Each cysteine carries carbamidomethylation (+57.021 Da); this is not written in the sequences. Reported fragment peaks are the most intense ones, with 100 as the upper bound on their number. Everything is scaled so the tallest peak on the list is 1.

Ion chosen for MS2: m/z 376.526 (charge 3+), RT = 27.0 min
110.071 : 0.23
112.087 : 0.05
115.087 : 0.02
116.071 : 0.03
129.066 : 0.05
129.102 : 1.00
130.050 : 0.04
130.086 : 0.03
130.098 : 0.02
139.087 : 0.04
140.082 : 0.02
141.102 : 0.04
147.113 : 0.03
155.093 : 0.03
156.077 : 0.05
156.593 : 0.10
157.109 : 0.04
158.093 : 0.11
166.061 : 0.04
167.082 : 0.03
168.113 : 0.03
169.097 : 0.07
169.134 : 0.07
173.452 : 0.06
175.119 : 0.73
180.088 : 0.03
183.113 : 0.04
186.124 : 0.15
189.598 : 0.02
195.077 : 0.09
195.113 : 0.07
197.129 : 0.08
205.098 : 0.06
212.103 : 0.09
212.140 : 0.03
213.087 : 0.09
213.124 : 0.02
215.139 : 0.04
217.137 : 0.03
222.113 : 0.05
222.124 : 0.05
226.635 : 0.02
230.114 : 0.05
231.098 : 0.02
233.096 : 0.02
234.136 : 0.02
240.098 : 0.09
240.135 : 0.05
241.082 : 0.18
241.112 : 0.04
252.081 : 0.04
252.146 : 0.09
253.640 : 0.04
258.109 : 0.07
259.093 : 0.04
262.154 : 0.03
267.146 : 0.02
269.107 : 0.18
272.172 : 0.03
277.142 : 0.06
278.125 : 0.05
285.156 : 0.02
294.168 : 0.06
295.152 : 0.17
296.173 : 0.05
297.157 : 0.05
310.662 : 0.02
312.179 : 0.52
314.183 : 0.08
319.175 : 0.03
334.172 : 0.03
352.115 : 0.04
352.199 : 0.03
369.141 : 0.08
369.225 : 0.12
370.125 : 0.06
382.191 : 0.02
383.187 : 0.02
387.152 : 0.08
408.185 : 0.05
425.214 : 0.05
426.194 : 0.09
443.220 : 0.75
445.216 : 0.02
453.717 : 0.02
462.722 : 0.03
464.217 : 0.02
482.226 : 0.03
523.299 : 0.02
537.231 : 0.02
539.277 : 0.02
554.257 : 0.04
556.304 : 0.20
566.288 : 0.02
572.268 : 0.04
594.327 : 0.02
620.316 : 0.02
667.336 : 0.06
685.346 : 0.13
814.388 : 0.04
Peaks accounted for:
y1+ +R 175.119
y2+ +H 312.179
y2++ 156.593
y4+ +IM 556.304
y6+ +EE 814.388
b2+ +GK 186.124
b3+ +Q 314.183
b5+ +EE 572.268
b6+ +I 685.346
y1-H2O+ 157.109
y1-NH3+ 158.093
y2-H2O+ 294.168
y2-NH3+ 295.152
y4-NH3+ 539.277
y7-H2O++ 462.722
b2-H2O+ 168.113
b2-NH3+ 169.097
b3-H2O+ 296.173
b3-NH3+ 297.157
b4-H2O+ 425.214
b4-NH3+ 426.194
b5-H2O+ 554.257
b5-NH3++ 278.125
b6-H2O+ 667.336
b6-H2O++ 334.172
int. QE-CO 230.114
int. EE-CO 231.098
int. QE-H2O 240.098
int. EE-H2O 241.082
int. MH-CO 241.112
int. QE 258.109
int. EE 259.093
int. MH 269.107
int. QEE-H2O 369.141
int. IMH 382.191
int. QEE 387.152
imm(H) 110.071
imm(R-NH3) 112.087
Putative IDs:
* GKQEEIMHR (prob. 0.99)
Monoisotopic mass: 1126.5553 Da
Matched intensity: 50%
Backbone bonds with an ion: 6 of 8
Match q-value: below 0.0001
Source protein: Anaerobic ribonucleoside-triphosphate reductase (nrdD, D5RA83)
Residues: 716-724
Protein's organism: Fusobacterium nucleatum
Measured neutral mass: 1126.556 Da
Residues whose order the peaks leave open: G1-K2

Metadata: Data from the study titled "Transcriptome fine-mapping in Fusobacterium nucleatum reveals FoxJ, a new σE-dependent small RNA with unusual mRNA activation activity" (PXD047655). In terms of species, the sample is from Fusobacterium nucleatum subsp. nucleatum ATCC 23726. The sample: strain: ATCC 23726; material: cells; genome: NZ_CP028109.1. Peptides were generated by digestion with trypsin. The instrument in this experiment was Orbitrap Fusion; ions were fragmented by HCD.